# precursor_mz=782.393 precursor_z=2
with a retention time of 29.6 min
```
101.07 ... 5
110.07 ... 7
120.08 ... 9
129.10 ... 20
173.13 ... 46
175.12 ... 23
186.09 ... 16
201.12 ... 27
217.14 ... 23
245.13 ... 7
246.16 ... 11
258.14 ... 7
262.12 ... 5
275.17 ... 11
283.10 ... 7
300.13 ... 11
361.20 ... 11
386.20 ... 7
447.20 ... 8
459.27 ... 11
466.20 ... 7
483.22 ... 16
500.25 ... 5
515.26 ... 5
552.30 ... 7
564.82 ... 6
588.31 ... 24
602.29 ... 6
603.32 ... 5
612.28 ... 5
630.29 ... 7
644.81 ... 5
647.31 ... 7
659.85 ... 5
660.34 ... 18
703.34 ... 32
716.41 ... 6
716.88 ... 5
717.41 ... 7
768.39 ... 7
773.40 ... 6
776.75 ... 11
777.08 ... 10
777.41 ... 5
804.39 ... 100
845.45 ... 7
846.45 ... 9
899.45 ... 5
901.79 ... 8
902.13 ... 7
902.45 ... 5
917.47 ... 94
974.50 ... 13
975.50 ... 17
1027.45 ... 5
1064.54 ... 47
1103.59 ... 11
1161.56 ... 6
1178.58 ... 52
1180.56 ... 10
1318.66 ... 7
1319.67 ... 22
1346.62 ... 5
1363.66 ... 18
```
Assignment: SLGQNFLTDENVAR
Reliability: 0.99
Runners-up: none in contention
Mods: none; Elemental formula: C66H106N20O24; Monoisotopic mass: 1562.7689 Da; Explained intensity: 64%; Bonds covered: 11 of 13; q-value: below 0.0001; Source protein: Ribosomal RNA small subunit methyltransferase A (rsmA, B2UR67); Residues: 20-33; Measured neutral mass: 1562.771 Da; Order not shown by the fragments: S1-L2, N11-V12
Identified fragments: 175.12 (y1), 246.16 (y2), 459.27 (y4), 588.31 (y5), 703.34 (y6), 804.39 (y7), 917.47 (y8), 1064.54 (y9), 1178.58 (y10), 1363.66 (y12), 201.12 (b2), 258.14 (b3), 386.20 (b4), 500.25 (b5), 647.31 (b6), 1161.56 (y10-NH3), 644.81 (y11-H2O++), 483.22 (b5-NH3), 630.29 (b6-NH3), 173.13 (a2), 186.09 (internal GQ), 262.12 (internal NF), 300.13 (internal GQN), 447.20 (internal GQNF), 101.07 (Q immonium), 120.08 (F immonium)

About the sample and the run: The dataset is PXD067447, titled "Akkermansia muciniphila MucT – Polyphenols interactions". The sample was taken from Akkermansia muciniphila ATCC BAA-835. Recorded for this sample: strain: MucT (ATCC BAA-835); material: cells; medium: basal medium; treatment: vehicle control; time: 12 h. Protein cleavage by trypsin. MS/MS on Orbitrap Exploris 480, fragmentation by HCD.